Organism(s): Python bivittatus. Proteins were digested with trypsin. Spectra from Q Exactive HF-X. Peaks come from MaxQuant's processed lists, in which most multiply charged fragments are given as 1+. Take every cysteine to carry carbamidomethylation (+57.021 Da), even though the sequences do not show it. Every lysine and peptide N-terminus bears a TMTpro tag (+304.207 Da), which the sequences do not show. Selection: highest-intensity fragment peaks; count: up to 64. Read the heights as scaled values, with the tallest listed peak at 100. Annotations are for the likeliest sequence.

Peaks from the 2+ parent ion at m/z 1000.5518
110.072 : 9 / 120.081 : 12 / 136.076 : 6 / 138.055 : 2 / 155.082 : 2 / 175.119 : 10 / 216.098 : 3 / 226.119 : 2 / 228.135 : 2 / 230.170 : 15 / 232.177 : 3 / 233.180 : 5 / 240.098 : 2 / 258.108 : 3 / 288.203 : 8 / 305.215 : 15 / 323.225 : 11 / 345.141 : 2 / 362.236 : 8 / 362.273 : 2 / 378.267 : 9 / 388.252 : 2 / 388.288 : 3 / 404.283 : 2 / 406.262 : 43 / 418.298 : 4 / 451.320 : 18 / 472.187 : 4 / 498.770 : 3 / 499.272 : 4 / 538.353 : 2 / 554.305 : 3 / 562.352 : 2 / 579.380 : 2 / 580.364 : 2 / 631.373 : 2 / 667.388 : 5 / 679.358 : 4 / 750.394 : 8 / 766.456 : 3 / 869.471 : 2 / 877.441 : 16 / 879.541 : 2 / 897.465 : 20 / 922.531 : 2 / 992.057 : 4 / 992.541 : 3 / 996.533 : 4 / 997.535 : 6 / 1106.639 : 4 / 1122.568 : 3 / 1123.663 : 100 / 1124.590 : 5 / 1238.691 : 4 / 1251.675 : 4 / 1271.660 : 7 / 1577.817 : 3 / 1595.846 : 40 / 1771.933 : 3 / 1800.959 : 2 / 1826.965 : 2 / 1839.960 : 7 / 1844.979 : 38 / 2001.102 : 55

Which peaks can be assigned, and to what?
imm H: 110.07
imm F: 120.08
int PG: 155.08
y(1): 175.12
int PGA: 226.12
y(2): 288.20
tag ion: 305.22
a(1): 378.27
b(1): 406.26
int PGAMD: 472.19
y(4): 554.31
b(4): 631.37
y(5): 667.39
y(6): 766.46
b(6): 877.44
y(7): 879.54
y(9)-NH3: 1106.64
y(9): 1123.66
y(10): 1238.69
y(14)-NH3: 1577.82

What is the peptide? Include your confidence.
TPGAMDPFLVLHQ(deam)LR - 0.98